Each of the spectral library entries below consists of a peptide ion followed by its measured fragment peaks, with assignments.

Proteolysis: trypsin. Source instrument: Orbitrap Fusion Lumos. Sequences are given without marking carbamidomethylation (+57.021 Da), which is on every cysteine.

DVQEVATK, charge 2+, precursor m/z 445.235
{359.03, 100} / {187.11, 54} <a2> / {167.06, 18} / {658.34, 17} <y6-NH3>
{675.37, 15} <y6> / {129.10, 15} <y1-H2O> / {657.36, 13} <y6-H2O> / {319.20, 12} <y3>
{248.16, 10} <y2> / {547.31, 9} <y5> / {147.11, 9} <y1> / {418.27, 9} <y4>
{341.02, 8} / {591.27, 7} / {343.00, 7} / {225.04, 7}
{340.15, 7} / {175.12, 6} / {612.34, 6} / {215.10, 5} <b2>
{462.23, 5} / {258.11, 5} / {136.08, 5} / {775.40, 4}
{357.18, 4} <internal VQE> / {130.09, 4} <y1-NH3> / {149.04, 4} / {704.36, 4}
{101.07, 4} / {201.12, 4} <y4-NH3++> / {173.13, 4} / {686.38, 3}
{142.09, 3} / {647.31, 3} / {169.10, 3} / {127.09, 3}
{301.19, 3} <y3-H2O> / {110.07, 3} / {529.29, 3} / {215.14, 3}
{479.19, 3} / {288.20, 3} / {324.99, 3} / {312.16, 3}
{640.33, 3} / {410.20, 3} / {223.06, 2} / {505.27, 2}
{339.17, 2} <internal VQE-H2O> / {120.08, 2} / {411.19, 2} / {475.29, 2}
{241.08, 2} / {429.09, 2} / {200.14, 2} / {230.15, 2} <y2-H2O>
{689.33, 2} / {333.19, 2} / {403.23, 2} / {228.13, 2}
{218.15, 2} / {557.30, 2} / {493.24, 2} / {141.07, 2}
Reliability: almost certain, 99%

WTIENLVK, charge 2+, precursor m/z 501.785
{159.09, 100} <immonium W> / {816.49, 93} <y7> / {715.44, 68} <y6> / {602.35, 41} <y5>
{170.06, 39} / {357.18, 34} <internal IEN> / {130.07, 34} / {147.11, 28} <y1>
{132.08, 24} / {473.31, 19} <y4> / {129.10, 18} <y1-H2O> / {130.09, 17} <y1-NH3>
{246.18, 16} <y2> / {627.28, 16} <b5-NH3> / {271.11, 14} / {175.12, 14}
{120.08, 13} / {244.09, 13} <internal EN> / {223.15, 13} / {470.26, 12} <internal IENL>
{513.23, 12} / {571.31, 12} / {260.14, 11} <a2> / {242.13, 11}
{197.13, 10} <internal TI-H2O> / {957.55, 10} / {110.07, 10} / {559.32, 10}
{136.08, 10} / {356.20, 9} / {740.37, 8} / {553.30, 8}
{712.37, 8} / {584.34, 8} <y5-H2O> / {170.10, 8} / {215.14, 8} <internal TI>
{493.27, 8} <parent-NH3++> / {458.23, 7} <internal TIEN> / {359.27, 7} <y3> / {826.47, 6}
{288.14, 6} <b2> / {442.27, 6} / {200.14, 6} <internal NL-CO> / {373.22, 6} <a3>
{429.23, 6} / {798.48, 6} <y7-H2O> / {543.31, 6} / {187.14, 6} <internal TI-CO>
{488.28, 5} / {585.32, 5} <y5-NH3> / {609.27, 5} / {856.48, 5}
{339.17, 5} <internal IEN-H2O> / {854.46, 5} / {253.10, 5} / {440.22, 5}
{243.11, 5} / {228.14, 5} <internal NL> / {327.20, 5} <internal NLV> / {201.12, 5}
{187.09, 5} / {855.49, 4} / {270.12, 4} <b2-H2O> / {216.11, 4}
Reliability: almost certain, 99%

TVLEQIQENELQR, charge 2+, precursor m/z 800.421
{916.44, 100} <y7> / {1029.53, 77} <y8> / {1157.58, 59} <y9> / {173.13, 57} <a2>
{1286.63, 57} <y10> / {201.12, 52} <b2> / {788.39, 40} <y6> / {1140.56, 36} <y9-NH3>
{1399.70, 32} <y11> / {175.12, 30} <y1> / {659.35, 26} <y5> / {371.19, 23} <internal LEQ>
{243.13, 22} <internal LE> / {1088.60, 20} / {1189.64, 19} / {815.40, 17}
{899.42, 16} <y7-NH3> / {215.14, 15} <internal LE-CO> / {314.21, 15} <b3> / {416.26, 14} <y3>
{458.26, 13} / {1268.64, 13} / {258.11, 12} <internal EQ> / {1400.68, 12}
{213.09, 11} / {898.43, 11} <y7-H2O> / {1432.76, 11} / {288.20, 10}
{782.40, 10} / {703.36, 10} / {672.32, 9} / {1269.61, 9} <y10-NH3>
{286.15, 9} <y2-NH3> / {353.18, 9} <internal LEQ-H2O> / {987.56, 9} / {147.11, 8}
{197.13, 8} / {136.07, 8} / {545.30, 8} <y4> / {244.09, 8} <internal EN>
{240.10, 8} <internal EQ-H2O> / {900.54, 7} / {341.14, 7} / {491.28, 7}
{404.20, 7} / {357.18, 7} <internal NEL> / {881.39, 7} / {1139.56, 7}
{790.86, 7} / {303.18, 7} <y2> / {700.41, 7} / {501.19, 7} <internal QENE>
{292.13, 6} / {873.06, 6} / {242.15, 6} <internal QI> / {326.17, 6}
{312.15, 6} / {754.34, 6} / {780.40, 6} / {202.08, 5}
{606.31, 5} / {141.10, 5} / {158.09, 5} <y1-NH3> / {296.20, 5} <b3-H2O>
Reliability: almost certain, 99%